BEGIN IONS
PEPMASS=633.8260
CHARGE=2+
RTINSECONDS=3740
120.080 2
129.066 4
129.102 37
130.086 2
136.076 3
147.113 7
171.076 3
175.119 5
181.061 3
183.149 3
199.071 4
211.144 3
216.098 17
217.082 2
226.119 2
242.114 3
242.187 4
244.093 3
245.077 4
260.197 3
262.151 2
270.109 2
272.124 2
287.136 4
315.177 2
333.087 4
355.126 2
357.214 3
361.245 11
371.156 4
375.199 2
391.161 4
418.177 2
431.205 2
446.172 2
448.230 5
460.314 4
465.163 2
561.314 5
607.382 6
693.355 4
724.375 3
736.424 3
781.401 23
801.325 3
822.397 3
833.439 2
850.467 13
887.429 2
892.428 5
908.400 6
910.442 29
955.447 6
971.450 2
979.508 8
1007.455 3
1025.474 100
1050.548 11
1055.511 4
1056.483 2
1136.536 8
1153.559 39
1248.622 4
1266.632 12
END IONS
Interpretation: IKDEGYLWSR
Estimated confidence: confident
Could also be: nothing close
Theoretical neutral mass: 1265.6404 Da | Precursor error: -2.4 ppm | Precursor neutral mass: 1265.637 Da
Fragment assignments: y1 = 175.119; y2 = 262.151; y3 = 448.230; y4 = 561.314; y5 = 724.375; y6 = 781.401; y7 = 910.442; y8 = 1025.474; y9 = 1153.559; b2 = 242.187; b3 = 357.214; y3-NH3 = 431.205; y7-H2O = 892.428; y8-H2O = 1007.455; y9-NH3 = 1136.536; int. DE-CO = 217.082; int. DE = 245.077; int. DEGY = 465.163; immonium Y = 136.076
Looks chimeric with: TNAENEFVTIK, charge 2, m/z 633.32; its peaks: y1 = 147.113; b2 = 216.098; y2 = 260.197; b3 = 287.136; y3 = 361.245; y4 = 460.314; y5 = 607.382; y6 = 736.424; y7 = 850.467; y8 = 979.508; y9 = 1050.548

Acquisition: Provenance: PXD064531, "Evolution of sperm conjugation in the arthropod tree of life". Conditions of this sample: organism: Cuerna striata; material: spermatostyles (pooled from several males); extract: SDS-PAGE gel slice, in-gel tryptic digest; fraction: gel slice 2. The digestion used trypsin. The instrument used was Orbitrap Fusion Lumos.